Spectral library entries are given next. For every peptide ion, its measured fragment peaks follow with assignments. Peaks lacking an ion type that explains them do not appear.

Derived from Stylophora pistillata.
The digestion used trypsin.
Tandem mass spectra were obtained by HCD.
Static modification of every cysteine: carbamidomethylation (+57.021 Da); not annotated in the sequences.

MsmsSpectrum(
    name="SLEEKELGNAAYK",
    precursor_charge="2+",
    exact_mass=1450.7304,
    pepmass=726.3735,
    peaks=[(129.102, 87, "y1-H2O"), (130.086, 24, "y1-NH3"), (136.076, 62, "imm(Y)"), (147.113, 51, "y1"), (173.128, 100, "a2"), (201.123, 79, "b2"), (240.134, 24, "internal EK-H2O"), (258.143, 11, "internal EK"), (259.093, 20, "internal EE"), (292.165, 11, "y2-H2O"), (310.176, 65, "y2"), (330.166, 30, "b3"), (381.213, 24, "y3"), (452.250, 14, "y4"), (459.208, 18, "b4"), (497.271, 18, "y9^2"), (536.267, 18, "b10^2"), (552.789, 14, "y10-H2O^2"), (561.795, 21, "y10^2"), (617.309, 44, "y11-H2O^2"), (623.315, 54, "y6"), (626.313, 32, "y11^2"), (698.335, 11, "b6-H2O"), (716.342, 22, "b6"), (717.369, 25, "precursor-H2O^2"), (736.398, 53, "y7"), (829.429, 17, "b7"), (847.431, 17, "y8-H2O"), (865.441, 87, "y8"), (993.539, 58, "y9"), (1000.485, 9, "b9"), (1071.534, 12, "b10"), (1122.578, 36, "y10"), (1125.546, 14, "b11-NH3"), (1142.572, 23, "b11"), (1251.618, 38, "y11")]
)
Confidence: firm, 99%

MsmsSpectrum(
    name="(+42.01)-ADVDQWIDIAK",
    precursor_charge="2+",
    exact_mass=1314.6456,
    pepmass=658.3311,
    peaks=[(129.102, 100, "y1-H2O"), (130.086, 15, "y1-NH3"), (147.113, 48, "y1"), (159.091, 16, "imm(W)"), (200.139, 15, "y2-H2O"), (201.122, 69, "y2-NH3"), (218.149, 37, "y2"), (229.081, 30, "b2"), (300.155, 36, "a3"), (328.149, 27, "b3"), (446.263, 14, "y4"), (559.345, 11, "y5"), (745.417, 41, "y6"), (873.469, 13, "y7"), (988.516, 49, "y8")]
)
Confidence: firm, 99%